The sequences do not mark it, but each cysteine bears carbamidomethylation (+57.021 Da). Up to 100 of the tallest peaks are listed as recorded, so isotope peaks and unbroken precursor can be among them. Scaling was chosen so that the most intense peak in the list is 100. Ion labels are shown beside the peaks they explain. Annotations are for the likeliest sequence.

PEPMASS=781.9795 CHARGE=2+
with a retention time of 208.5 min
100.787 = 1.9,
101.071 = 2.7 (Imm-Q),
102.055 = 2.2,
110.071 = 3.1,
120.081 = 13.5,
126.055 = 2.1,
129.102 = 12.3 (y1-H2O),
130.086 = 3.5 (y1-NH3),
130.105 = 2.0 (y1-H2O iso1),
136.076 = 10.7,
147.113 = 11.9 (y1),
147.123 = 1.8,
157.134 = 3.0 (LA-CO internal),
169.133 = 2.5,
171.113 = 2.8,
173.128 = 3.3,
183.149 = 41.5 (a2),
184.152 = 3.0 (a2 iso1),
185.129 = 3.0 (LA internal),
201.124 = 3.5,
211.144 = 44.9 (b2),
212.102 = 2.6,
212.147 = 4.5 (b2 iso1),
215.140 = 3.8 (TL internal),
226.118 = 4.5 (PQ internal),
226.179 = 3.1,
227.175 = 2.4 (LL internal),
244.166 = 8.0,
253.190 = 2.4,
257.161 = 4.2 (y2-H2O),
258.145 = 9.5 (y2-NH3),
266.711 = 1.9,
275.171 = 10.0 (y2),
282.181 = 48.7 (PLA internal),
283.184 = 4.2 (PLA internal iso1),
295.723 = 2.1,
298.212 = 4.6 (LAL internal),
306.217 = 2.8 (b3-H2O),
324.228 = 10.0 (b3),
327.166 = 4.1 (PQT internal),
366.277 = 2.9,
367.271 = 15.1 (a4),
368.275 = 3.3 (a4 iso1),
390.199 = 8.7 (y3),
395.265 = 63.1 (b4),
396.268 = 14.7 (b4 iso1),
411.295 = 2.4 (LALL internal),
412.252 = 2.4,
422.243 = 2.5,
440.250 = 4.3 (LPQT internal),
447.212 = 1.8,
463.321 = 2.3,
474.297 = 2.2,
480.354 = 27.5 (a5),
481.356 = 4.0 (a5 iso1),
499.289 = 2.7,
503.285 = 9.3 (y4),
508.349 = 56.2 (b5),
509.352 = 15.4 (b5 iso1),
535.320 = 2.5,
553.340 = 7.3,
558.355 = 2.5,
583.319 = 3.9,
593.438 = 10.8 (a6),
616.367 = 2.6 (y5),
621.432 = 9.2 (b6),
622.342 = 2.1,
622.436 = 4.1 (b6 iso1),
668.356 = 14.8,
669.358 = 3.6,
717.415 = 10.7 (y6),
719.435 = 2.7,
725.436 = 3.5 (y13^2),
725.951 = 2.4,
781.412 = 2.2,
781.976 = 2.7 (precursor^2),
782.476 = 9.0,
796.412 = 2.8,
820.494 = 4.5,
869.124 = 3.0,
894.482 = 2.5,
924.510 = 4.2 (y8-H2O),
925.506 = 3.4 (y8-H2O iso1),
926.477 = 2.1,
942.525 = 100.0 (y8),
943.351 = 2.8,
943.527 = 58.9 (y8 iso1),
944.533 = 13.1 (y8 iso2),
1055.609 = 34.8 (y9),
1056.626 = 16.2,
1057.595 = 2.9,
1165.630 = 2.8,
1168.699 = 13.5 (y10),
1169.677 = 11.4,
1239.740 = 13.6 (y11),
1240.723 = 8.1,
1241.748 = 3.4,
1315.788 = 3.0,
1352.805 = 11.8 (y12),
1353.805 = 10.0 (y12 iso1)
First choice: LPLALLPQTLLDQK
Confidence: 0.99
PTMs: none | Molecular formula: C73H127N17O20 | Precursor mass error: +0.1 ppm | Backbone bonds with an ion: 12 of 13 | Precursor neutral mass: 1561.944 Da | Order not fixed by the main ion series: P7-Q8

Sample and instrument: Sample from Homo sapiens. Fragmentation used: HCD.